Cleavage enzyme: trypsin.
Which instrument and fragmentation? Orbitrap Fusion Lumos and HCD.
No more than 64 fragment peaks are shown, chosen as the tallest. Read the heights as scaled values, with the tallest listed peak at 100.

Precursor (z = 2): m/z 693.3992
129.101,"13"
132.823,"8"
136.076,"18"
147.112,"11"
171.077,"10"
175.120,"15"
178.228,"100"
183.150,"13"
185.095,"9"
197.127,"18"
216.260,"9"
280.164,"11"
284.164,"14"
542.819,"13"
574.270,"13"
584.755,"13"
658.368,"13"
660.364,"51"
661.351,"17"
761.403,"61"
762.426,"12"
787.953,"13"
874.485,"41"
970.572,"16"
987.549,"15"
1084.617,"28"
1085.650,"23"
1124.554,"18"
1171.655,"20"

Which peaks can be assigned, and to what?
147.112: y1, 660.364: y6, 761.403: y7, 874.485: y8, 1084.617: y10, 542.819: y10 2+, 1171.655: y11, 129.101: y1-H2O, 197.127: b2-H2O, 284.164: b3-H2O

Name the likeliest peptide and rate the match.
LTSPLLTPSSIEK - high

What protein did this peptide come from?
Uncharacterized protein (I4F81_011507, A0ACC3CFN5, Pyropia yezoensis), residues 54 to 66.

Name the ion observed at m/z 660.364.
The peak at m/z 660.364 is the ion y6, which here means the last 6 residues (PSSIEK), charge 1+.

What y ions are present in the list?
y1, y6, y7, y8, y10 and y11.